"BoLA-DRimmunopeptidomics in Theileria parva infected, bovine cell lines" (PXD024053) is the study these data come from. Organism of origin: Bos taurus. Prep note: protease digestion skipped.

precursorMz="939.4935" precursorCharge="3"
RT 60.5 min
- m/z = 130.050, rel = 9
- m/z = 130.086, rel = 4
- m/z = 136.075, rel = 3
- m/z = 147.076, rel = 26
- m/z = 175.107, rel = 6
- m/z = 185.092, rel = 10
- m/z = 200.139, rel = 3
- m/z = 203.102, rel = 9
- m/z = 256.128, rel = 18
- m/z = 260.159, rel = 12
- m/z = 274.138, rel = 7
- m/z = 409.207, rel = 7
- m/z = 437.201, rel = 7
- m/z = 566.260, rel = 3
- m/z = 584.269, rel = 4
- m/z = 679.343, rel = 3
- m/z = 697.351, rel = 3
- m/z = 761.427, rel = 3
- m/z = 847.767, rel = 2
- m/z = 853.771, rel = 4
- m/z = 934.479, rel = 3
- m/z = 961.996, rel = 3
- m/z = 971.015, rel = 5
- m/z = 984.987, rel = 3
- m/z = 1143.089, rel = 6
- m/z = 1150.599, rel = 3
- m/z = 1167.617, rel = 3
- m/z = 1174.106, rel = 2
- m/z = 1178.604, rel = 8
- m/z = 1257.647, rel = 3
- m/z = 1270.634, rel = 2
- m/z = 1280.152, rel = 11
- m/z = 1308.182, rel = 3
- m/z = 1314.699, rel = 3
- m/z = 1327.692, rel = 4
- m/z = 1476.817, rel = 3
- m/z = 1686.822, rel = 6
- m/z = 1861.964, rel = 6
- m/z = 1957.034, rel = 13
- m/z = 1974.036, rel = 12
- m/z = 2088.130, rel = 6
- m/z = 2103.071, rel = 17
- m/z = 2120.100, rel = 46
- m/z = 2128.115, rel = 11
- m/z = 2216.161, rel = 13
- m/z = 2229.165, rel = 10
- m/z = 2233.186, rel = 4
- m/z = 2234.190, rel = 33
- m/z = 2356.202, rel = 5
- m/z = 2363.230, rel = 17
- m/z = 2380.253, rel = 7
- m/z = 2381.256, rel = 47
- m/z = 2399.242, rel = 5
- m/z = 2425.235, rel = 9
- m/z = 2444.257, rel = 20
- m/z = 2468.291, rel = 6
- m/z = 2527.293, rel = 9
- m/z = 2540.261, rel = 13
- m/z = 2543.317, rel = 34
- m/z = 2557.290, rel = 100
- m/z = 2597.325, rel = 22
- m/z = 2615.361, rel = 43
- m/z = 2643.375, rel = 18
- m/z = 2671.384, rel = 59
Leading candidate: TTAYFLYQQQGRLDKLTVTSQNLQ
Conf.: high, 90%
Also possible: n/a
Mods: none
Molecular formula: C125H198N34O40
Error: +2.9 ppm
Share of listed intensity explained: 53%
Backbone bonds with an ion: 8 of 23
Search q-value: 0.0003
Measured neutral mass: 2815.459 Da
Ions assigned:
- m/z = 130.050, rel = 9, label = y1-NH3
- m/z = 130.086, rel = 4, label = unknown
- m/z = 136.075, rel = 3, label = immonium Y
- m/z = 147.076, rel = 26, label = y1
- m/z = 175.107, rel = 6, label = a2
- m/z = 185.092, rel = 10, label = b2-H2O
- m/z = 200.139, rel = 3, label = unknown
- m/z = 203.102, rel = 9, label = b2
- m/z = 256.128, rel = 18, label = b3-H2O
- m/z = 260.159, rel = 12, label = y2
- m/z = 274.138, rel = 7, label = b3
- m/z = 409.207, rel = 7, label = a4
- m/z = 437.201, rel = 7, label = b4
- m/z = 566.260, rel = 3, label = b5-H2O
- m/z = 584.269, rel = 4, label = b5
- m/z = 679.343, rel = 3, label = b6-H2O
- m/z = 697.351, rel = 3, label = b6
- m/z = 761.427, rel = 3, label = unknown
- m/z = 847.767, rel = 2, label = unknown
- m/z = 853.771, rel = 4, label = unknown
- m/z = 934.479, rel = 3, label = unknown
- m/z = 961.996, rel = 3, label = unknown
- m/z = 971.015, rel = 5, label = unknown
- m/z = 984.987, rel = 3, label = unknown
- m/z = 1143.089, rel = 6, label = unknown
- m/z = 1150.599, rel = 3, label = unknown
- m/z = 1167.617, rel = 3, label = unknown
- m/z = 1174.106, rel = 2, label = unknown
- m/z = 1178.604, rel = 8, label = unknown
- m/z = 1257.647, rel = 3, label = unknown
- m/z = 1270.634, rel = 2, label = b22-NH3++
- m/z = 1280.152, rel = 11, label = unknown
- m/z = 1308.182, rel = 3, label = unknown
- m/z = 1314.699, rel = 3, label = unknown
- m/z = 1327.692, rel = 4, label = unknown
- m/z = 1476.817, rel = 3, label = unknown
- m/z = 1686.822, rel = 6, label = unknown
- m/z = 1861.964, rel = 6, label = unknown
- m/z = 1957.034, rel = 13, label = y17
- m/z = 1974.036, rel = 12, label = unknown
- m/z = 2088.130, rel = 6, label = unknown
- m/z = 2103.071, rel = 17, label = y18-NH3
- m/z = 2120.100, rel = 46, label = y18
- m/z = 2128.115, rel = 11, label = unknown
- m/z = 2216.161, rel = 13, label = y19-NH3
- m/z = 2229.165, rel = 10, label = unknown
- m/z = 2233.186, rel = 4, label = y19
- m/z = 2234.190, rel = 33, label = unknown
- m/z = 2356.202, rel = 5, label = unknown
- m/z = 2363.230, rel = 17, label = y20-NH3
- m/z = 2380.253, rel = 7, label = y20
- m/z = 2381.256, rel = 47, label = unknown
- m/z = 2399.242, rel = 5, label = unknown
- m/z = 2425.235, rel = 9, label = b21-H2O
- m/z = 2444.257, rel = 20, label = unknown
- m/z = 2468.291, rel = 6, label = unknown
- m/z = 2527.293, rel = 9, label = unknown
- m/z = 2540.261, rel = 13, label = b22-NH3
- m/z = 2543.317, rel = 34, label = y21
- m/z = 2557.290, rel = 100, label = b22
- m/z = 2597.325, rel = 22, label = y22-NH3
- m/z = 2615.361, rel = 43, label = unknown
- m/z = 2643.375, rel = 18, label = unknown
- m/z = 2671.384, rel = 59, label = unknown